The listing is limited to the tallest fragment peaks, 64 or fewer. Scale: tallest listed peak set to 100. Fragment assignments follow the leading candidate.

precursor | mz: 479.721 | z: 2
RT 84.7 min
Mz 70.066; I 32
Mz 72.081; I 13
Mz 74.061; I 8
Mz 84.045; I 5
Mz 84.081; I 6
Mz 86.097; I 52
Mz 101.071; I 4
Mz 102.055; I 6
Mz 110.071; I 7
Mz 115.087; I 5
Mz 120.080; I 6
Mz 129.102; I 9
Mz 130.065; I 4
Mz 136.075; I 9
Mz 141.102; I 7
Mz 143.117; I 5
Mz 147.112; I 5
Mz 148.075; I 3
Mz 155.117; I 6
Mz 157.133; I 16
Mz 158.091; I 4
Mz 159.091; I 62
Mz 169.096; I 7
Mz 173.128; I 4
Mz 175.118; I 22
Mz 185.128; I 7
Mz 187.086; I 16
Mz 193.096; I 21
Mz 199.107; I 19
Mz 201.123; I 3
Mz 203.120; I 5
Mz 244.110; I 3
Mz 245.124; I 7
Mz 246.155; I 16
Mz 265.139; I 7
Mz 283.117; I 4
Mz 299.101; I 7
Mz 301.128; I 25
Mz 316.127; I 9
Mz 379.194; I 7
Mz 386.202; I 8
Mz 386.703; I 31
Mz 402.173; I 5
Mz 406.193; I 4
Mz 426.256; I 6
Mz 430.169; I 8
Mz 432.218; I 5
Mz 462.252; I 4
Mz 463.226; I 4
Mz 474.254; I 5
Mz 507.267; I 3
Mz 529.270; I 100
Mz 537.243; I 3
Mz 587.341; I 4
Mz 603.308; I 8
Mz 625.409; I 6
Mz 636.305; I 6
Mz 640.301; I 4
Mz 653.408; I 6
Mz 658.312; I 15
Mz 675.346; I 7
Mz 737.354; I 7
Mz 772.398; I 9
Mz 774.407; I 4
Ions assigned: y1 +R = 175.118, y2 +A = 246.155, y4 +GE = 432.218, y5 +P = 529.270, y5^2 = 265.139, y6 +E = 658.312, b3 +GGW = 301.128, b4 +E = 430.169, y1-NH3 = 158.091, y6-H2O = 640.301, b3-H2O = 283.117, a4 = 402.173, int. WE = 316.127, imm. P = 70.066, imm. E-H2O = 84.045, imm. E = 102.055, imm. W = 159.091
Possible peptides: {"GGWEPGEAR": "99%"}
Modifications: none
Molecular formula: C41H59N13O14
Theoretical neutral mass: 957.4304 Da
Intensity explained: 45%
Cleavages seen: 5 of 8
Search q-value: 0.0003
Order taken from the database: G1-W3, G6-E7

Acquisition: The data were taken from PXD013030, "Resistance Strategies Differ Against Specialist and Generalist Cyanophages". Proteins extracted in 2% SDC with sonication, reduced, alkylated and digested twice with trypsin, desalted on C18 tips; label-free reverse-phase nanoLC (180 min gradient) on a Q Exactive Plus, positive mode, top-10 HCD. The peptides result from digestion with trypsin. How were the ions fragmented? By HCD.